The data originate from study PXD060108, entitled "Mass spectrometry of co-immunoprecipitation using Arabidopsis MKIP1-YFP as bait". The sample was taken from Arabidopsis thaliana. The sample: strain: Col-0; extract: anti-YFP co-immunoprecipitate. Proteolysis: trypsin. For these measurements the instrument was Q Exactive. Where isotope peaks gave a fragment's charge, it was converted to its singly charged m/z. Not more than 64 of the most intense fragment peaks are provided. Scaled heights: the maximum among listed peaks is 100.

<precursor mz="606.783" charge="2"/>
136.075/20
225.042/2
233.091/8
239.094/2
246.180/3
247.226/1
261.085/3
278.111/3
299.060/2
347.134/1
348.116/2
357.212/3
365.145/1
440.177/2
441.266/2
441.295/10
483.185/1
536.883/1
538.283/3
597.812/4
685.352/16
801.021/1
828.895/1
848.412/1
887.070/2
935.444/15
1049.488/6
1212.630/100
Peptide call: YNSYFYEVK (confidence 99%)
Formula: C59H77N11O17
Monoisotopic mass: 1211.5499 Da
Matched intensity: 36%
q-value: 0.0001
Taxon: Arabidopsis thaliana
Measured neutral mass: 1211.551 Da
Order not fixed by the main ion series: Y6-E7, V8-K9
Assignments: 246.18: y2, 538.28: y4, 685.35: y5, 848.41: y6, 935.44: y7, 1049.49: y8, 278.11: b2, 365.15: b3, 357.21: y3-H2O, 261.09: b2-NH3, 347.13: b3-H2O, 348.12: b3-NH3, 440.18: FYE internal, 136.08: Imm-Y